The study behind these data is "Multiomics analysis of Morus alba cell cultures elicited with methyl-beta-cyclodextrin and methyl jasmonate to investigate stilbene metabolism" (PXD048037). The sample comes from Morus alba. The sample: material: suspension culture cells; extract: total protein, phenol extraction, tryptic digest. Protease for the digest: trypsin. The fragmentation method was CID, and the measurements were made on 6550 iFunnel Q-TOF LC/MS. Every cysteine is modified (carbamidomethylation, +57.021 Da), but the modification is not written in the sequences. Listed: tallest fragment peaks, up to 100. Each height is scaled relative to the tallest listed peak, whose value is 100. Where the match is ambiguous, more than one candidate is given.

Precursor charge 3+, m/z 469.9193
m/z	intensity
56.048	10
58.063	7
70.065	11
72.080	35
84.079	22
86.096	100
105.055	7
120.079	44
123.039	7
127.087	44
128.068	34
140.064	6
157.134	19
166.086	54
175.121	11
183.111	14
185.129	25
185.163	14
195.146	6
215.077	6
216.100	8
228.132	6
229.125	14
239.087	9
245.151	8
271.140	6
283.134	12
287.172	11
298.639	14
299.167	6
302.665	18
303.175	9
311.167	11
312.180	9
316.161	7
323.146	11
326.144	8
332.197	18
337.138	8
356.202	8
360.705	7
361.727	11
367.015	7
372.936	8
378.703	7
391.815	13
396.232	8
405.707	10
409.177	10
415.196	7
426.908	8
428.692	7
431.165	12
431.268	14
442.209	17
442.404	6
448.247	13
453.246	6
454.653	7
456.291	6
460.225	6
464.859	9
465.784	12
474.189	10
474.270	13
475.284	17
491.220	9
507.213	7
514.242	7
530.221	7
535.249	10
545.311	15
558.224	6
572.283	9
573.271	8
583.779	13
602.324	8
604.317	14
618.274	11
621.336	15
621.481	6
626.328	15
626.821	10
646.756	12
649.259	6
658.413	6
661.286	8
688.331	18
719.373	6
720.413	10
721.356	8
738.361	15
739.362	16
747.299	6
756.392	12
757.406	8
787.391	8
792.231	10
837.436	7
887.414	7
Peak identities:
* 175.121 = y1
* 303.175 = y2
* 474.270 = y3
* 621.336 = y4
* 720.413 = y5
* 360.705 = y5(2+)
* 460.225 = b5
* 688.331 = b7
* 787.391 = b8
* 229.125 = y3-NH3(2+)
* 604.317 = y4-NH3
* 302.665 = y4-NH3(2+)
* 311.167 = b4-H2O
* 442.209 = b5-H2O
* 72.080 = imm(V)
* 86.096 = imm(L/I)
* 120.079 = imm(F)
First choice: IGSAMLDVFK(carb)QR [90%]
Modifications: carbamylation on K10; Monoisotopic mass: 1406.7340 Da; Precursor mass error: +1.5 ppm; Explained intensity: 28%; Cleavages seen: 6 of 11; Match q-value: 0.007; Protein: Succinyl-CoA ligase [ADP-forming] subunit alpha-1 (L484_007390, W9QCQ9); Observed mass: 1406.736 Da